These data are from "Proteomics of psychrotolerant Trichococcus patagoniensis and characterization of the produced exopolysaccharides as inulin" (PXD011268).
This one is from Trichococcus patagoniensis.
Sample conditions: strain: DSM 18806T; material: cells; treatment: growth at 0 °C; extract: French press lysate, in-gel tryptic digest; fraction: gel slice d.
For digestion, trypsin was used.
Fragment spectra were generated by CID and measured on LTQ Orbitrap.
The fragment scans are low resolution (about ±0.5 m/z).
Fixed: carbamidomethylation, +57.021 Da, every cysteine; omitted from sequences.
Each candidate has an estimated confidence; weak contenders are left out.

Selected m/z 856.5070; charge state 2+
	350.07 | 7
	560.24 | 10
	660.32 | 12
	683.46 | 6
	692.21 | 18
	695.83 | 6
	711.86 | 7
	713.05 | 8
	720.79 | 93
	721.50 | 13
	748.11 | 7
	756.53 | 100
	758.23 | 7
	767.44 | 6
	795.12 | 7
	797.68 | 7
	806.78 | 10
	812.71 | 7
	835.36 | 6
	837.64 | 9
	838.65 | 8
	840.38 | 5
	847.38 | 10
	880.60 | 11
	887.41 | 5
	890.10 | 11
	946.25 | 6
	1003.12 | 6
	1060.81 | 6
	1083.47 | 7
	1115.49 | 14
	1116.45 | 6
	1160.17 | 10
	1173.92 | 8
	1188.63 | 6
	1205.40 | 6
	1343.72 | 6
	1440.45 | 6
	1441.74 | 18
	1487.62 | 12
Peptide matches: {"TVAPLDVETIIASVRK": "fairly confident, 90%"}
Elemental formula: C76H134N20O24
Calculated mass: 1710.9880 Da
Precursor error: +6.7 ppm
Matched intensity: 48%
Bonds covered: 6 of 15
Protein's organism: Trichococcus patagoniensis
Neutral mass: 1710.999 Da
Fragment ions:
560.24	y5
720.79	y13++
756.53	y14++
847.38	p-H2O++
887.41	y8
1115.49	y10
1116.45	y10 iso1
1343.72	y12